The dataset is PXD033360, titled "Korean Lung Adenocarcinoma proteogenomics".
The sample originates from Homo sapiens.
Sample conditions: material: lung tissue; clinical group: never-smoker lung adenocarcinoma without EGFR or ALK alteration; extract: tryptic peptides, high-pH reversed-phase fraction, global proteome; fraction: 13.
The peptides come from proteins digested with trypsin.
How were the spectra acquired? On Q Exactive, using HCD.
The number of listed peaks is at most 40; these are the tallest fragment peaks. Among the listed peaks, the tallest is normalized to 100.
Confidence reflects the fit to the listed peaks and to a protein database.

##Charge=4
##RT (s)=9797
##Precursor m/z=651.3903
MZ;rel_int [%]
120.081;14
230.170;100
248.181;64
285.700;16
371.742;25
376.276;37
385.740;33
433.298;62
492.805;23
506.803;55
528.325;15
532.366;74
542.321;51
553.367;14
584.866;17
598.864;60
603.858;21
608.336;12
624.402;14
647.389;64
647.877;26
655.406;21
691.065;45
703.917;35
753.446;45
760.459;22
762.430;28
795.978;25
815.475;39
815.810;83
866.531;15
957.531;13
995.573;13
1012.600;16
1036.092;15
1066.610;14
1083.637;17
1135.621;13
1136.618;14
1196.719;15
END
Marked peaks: 376.276 -> y1 +K(tmt) | 433.298 -> y2 +G | 532.366 -> y3 +V | 647.389 -> y4 +D | 603.858 -> y7++ +SK(tmt)D | 703.917 -> y9++ +LS | 760.459 -> y10++ +L | 795.978 -> y11++ +A | 285.700 -> b3++ +(tmt)-ALR | 385.740 -> b5++ +AE | 1012.600 -> b7 +LE | 506.803 -> b7++ | 1083.637 -> b8 +A | 542.321 -> b8++ | 1196.719 -> b9 +L | 598.864 -> b9++ | 655.406 -> b10++ +L | 1036.092 -> b15++ | 691.065 -> b15+++ | 553.367 -> b3-NH3 | 624.402 -> b4-NH3 | 753.446 -> b5-NH3 | 866.531 -> b6-NH3 | 995.573 -> b7-NH3 | 1066.610 -> b8-NH3 | 230.170 -> cleaved tag
Candidates:
- (tmt)-ALRAELEALLSSK(tmt)DDVGK(tmt)	99%
Calculated monoisotopic mass: 2601.5310 Da | Precursor error: +0.4 ppm | Backbone bonds with an ion: 11 of 17 | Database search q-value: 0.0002 | Taxon: Homo sapiens | Stretches of unproven order: A1-R3, A4-E5, L6-E7, S12-D14